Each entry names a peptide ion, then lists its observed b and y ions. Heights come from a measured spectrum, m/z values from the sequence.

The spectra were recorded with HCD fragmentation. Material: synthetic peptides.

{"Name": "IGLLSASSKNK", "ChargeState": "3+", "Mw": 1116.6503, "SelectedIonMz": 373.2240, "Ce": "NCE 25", "peaks": [[131.08,1,"y2^2"],[147.11,4,"y1"],[171.11,27,"b2"],[261.16,6,"y2"],[282.16,4,"y5^2"],[284.20,15,"b3"],[317.68,4,"y6^2"],[361.20,18,"y7^2"],[389.25,2,"y3"],[417.74,49,"y8^2"],[474.28,15,"y9^2"],[476.28,10,"y4"],[502.79,100,"y10^2"],[563.31,23,"y5"],[634.35,27,"y6"],[721.38,82,"y7"],[834.47,26,"y8"]]}

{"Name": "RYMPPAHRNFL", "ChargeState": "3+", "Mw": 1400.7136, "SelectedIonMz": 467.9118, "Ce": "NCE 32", "peaks": [[132.10,13,"y1"],[274.64,3,"b4^2"],[320.17,16,"b2"],[343.69,16,"y5^2"],[451.21,100,"b3"],[476.26,9,"y8^2"],[549.31,11,"y4"],[562.28,18,"b9^2"],[635.82,10,"b10^2"],[645.32,6,"b5"],[686.37,33,"y5"],[716.35,10,"b6"],[757.41,29,"y6"],[854.46,29,"y7"],[951.52,4,"y8"]]}

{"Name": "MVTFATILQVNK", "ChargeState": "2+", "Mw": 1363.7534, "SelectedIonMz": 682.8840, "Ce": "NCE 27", "peaks": [[147.11,14,"y1"],[231.12,55,"b2"],[332.16,27,"b3"],[360.22,9,"y3"],[601.37,32,"y5"],[714.45,15,"y6"],[815.50,49,"y7"],[886.54,66,"y8"],[1033.60,44,"y9"],[1134.65,100,"y10"]]}

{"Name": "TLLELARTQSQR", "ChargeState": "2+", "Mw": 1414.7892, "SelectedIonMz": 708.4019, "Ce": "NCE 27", "peaks": [[175.12,93,"y1"],[215.14,90,"b2"],[303.18,10,"y2"],[328.22,30,"b3"],[388.21,9,"y6^2"],[390.21,17,"y3"],[457.27,34,"b4"],[480.27,100,"y8^2"],[518.27,9,"y4"],[557.32,9,"b10^2"],[570.35,10,"b5"],[601.34,18,"y10^2"],[619.32,39,"y5"],[641.39,10,"b6"],[797.49,23,"b7"],[1026.59,18,"b9"],[1113.63,12,"b10"],[1241.68,46,"b11"]]}

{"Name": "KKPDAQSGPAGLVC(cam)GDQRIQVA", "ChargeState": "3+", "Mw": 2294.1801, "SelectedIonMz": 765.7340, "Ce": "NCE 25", "peaks": [[129.10,13,"b2^2"],[189.12,18,"y2"],[257.20,7,"b2"],[317.18,6,"y3"],[406.72,2,"b8^2"],[430.27,2,"y4"],[469.28,5,"b4"],[490.76,9,"b10^2"],[519.27,20,"b11^2"],[523.76,21,"y9^2"],[573.29,12,"y10^2"],[575.81,83,"b12^2"],[586.37,4,"y5"],[625.35,100,"b13^2"],[629.83,2,"y11^2"],[668.37,5,"b6"],[705.36,36,"b14^2"],[714.43,13,"y6"],[733.87,10,"b15^2"],[742.39,5,"y14^2"],[755.40,4,"b7"],[770.90,3,"y15^2"],[791.39,10,"b16^2"],[812.43,6,"b8"],[829.45,7,"y7"],[855.42,5,"b17^2"],[886.47,38,"y8"],[933.47,11,"b18^2"],[980.52,5,"b10"],[990.01,25,"b19^2"],[1020.00,7,"y20^2"],[1037.54,8,"b11"],[1046.50,71,"y9"],[1054.04,37,"b20^2"],[1103.57,4,"b21^2"],[1145.57,20,"y10"],[1150.62,15,"b12"],[1249.69,9,"b13"],[1315.68,3,"y12"]]}

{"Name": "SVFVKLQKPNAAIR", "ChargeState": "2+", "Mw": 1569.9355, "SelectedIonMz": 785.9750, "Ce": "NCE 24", "peaks": [[175.12,25,"y1"],[334.18,41,"b3"],[433.24,39,"b4"],[569.86,49,"y10^2"],[641.37,100,"y6"],[674.42,54,"b6"],[692.92,44,"y12^2"],[769.47,45,"y7"],[802.48,27,"b7"],[897.53,77,"y8"],[1010.61,78,"y9"],[1138.71,29,"y10"]]}

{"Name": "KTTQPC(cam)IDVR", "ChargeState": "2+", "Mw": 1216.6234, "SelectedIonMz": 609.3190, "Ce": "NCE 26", "peaks": [[175.12,4,"y1"],[230.15,5,"b2"],[274.19,100,"y2"],[331.20,2,"b3"],[380.19,3,"y6^2"],[389.21,1,"y3"],[459.26,7,"b4"],[545.27,2,"y9^2"],[662.33,1,"y5"],[716.34,1,"b6"],[759.38,50,"y6"],[829.42,2,"b7"],[887.44,8,"y7"],[944.45,78,"b8"],[988.49,23,"y8"],[1043.52,2,"b9"],[1089.54,21,"y9"]]}

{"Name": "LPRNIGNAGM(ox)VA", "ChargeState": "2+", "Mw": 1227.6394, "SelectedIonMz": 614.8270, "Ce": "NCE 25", "peaks": [[189.12,13,"y2"],[211.14,1,"b2"],[336.16,5,"y3"],[367.25,2,"b3"],[383.22,1,"b7^2"],[393.18,5,"y4"],[418.74,1,"b8^2"],[447.25,14,"b9^2"],[464.22,12,"y5"],[481.29,2,"b4"],[520.77,100,"b10^2"],[558.28,10,"y11^2"],[570.30,48,"b11^2"],[578.26,1,"y6"],[594.37,9,"b5"],[635.28,4,"y7"],[651.39,4,"b6"],[748.37,1,"y8"],[765.44,9,"b7"],[836.47,13,"b8"],[862.41,1,"y9"],[893.50,12,"b9"],[1018.51,1,"y10"],[1040.53,24,"b10"],[1115.56,1,"y11"]]}

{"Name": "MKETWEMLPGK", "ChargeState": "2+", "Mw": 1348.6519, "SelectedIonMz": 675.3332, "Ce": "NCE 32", "peaks": [[147.11,11,"y1"],[204.13,14,"y2"],[260.14,15,"b2"],[301.19,100,"y3"],[389.19,15,"b3"],[414.27,11,"y4"],[481.24,1,"y8^2"],[490.23,3,"b4"],[545.31,6,"y5"],[609.81,11,"y10^2"],[674.35,8,"y6"],[676.31,2,"b5"],[805.35,4,"b6"],[860.43,10,"y7"],[936.40,5,"b7"],[961.48,14,"y8"],[1049.48,8,"b8"],[1090.52,22,"y9"],[1218.62,4,"y10"]]}

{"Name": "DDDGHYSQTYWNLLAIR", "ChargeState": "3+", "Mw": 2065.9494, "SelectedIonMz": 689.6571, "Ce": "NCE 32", "peaks": [[175.12,23,"y1"],[231.06,7,"b2"],[288.20,11,"y2"],[359.24,41,"y3"],[459.66,3,"b8^2"],[472.32,77,"y4"],[510.19,7,"b9^2"],[540.17,16,"b5"],[585.41,47,"y5"],[684.76,6,"b11^2"],[699.45,100,"y6"],[703.23,18,"b6"],[741.78,4,"b12^2"],[790.26,13,"b7"],[798.32,5,"b13^2"],[885.53,82,"y7"],[918.32,18,"b8"],[1019.37,25,"b9"],[1048.59,15,"y8"],[1182.43,17,"b10"],[1482.56,3,"b12"]]}